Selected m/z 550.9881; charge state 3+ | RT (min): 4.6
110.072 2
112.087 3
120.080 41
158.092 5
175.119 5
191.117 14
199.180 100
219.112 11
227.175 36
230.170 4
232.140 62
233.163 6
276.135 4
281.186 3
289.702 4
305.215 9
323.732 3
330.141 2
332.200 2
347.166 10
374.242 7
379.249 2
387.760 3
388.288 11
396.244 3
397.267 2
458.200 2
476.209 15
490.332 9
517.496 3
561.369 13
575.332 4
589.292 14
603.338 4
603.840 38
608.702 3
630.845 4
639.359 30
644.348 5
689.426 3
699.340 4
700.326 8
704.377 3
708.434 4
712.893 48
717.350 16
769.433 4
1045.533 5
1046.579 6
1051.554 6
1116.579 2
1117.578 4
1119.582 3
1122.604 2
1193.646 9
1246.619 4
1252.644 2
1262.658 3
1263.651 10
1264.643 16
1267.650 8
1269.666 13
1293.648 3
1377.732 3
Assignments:
175.119: y1 +R
232.140: y2 +G
347.166: y3 +D
476.209: y4 +E
589.292: y5 +L
717.350: y6 +Q
575.332: y7++ +K[TMTpro]
603.840: y8++ +G
639.359: y9++ +A
712.893: y10++ +F
769.433: y11++ +I
227.175: b2 +LI
374.242: b3 +F
158.092: y1-NH3
330.141: y3-NH3
458.200: y4-H2O
699.340: y6-H2O
700.326: y6-NH3
630.845: y9-NH3++
704.377: y10-NH3++
199.180: a2
191.117: FA-CO internal
219.112: FA internal
276.135: FAG internal
490.332: GK[TMTpro] internal
561.369: K[TMTpro]Q internal
689.426: AGK[TMTpro]Q internal
708.434: FAGK[TMTpro] internal
112.087: imm. R-NH3
120.080: imm. F
305.215: tag ion
Best candidate: LIFAGK[TMTpro]QLEDGR
Confidence: 99%
Next best: none found
PTMs: a TMTpro tag on K6 | Chemical formula: C68[13C]7H124N18[15N]2O21 | Calculated mass: 1649.9425 Da | Mass error: -0.0 ppm | Explained intensity: 77% | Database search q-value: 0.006 | Observed mass: 1649.942 Da

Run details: This sample is of Homo sapiens origin. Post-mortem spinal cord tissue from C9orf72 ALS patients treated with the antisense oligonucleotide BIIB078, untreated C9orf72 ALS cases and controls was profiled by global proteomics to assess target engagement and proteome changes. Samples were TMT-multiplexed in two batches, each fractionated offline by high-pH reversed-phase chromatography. Experimental condition: run type: fraction series; material: spinal cord tissue; extract: high-pH reversed-phase peptide fraction; fraction: 06. Peptides were produced with trypsin as the protease. Data were collected with HCD fragmentation on Orbitrap Astral.